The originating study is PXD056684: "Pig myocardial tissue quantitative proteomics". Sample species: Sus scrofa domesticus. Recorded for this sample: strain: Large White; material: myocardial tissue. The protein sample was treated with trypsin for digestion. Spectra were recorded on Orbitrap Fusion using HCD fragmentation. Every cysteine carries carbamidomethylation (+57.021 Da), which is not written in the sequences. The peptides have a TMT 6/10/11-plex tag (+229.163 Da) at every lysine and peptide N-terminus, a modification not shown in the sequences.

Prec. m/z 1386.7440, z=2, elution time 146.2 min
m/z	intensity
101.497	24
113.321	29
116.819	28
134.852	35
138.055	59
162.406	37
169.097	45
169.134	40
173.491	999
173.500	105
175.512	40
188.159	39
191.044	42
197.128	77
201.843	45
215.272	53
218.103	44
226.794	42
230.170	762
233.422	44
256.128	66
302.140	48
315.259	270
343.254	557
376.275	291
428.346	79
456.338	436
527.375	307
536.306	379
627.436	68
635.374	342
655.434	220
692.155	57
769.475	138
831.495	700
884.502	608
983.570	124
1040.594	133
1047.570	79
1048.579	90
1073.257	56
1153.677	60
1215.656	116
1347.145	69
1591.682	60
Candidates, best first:
1. IIAQNDVGLSETSPASEPVVCK - 99%
Calculated mass: 2771.4781 Da
Matched intensity: 75%
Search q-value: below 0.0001
Observed mass: 2771.473 Da
Peak labels: 376.275 y1, 536.306 y2, 635.374 y3, 831.495 y5, 1047.570 y7, 1215.656 y9, 343.254 b1, 456.338 b2, 527.375 b3, 655.434 b4, 769.475 b5, 884.502 b6, 983.570 b7, 1040.594 b8, 1153.677 b9, 315.259 a1, 428.346 a2, 627.436 a4, 169.097 internal-PA, 169.134 internal-PV-28, 197.128 internal-PV, 256.128 internal-SPA, 230.170 intact tag, 1048.579 y7+i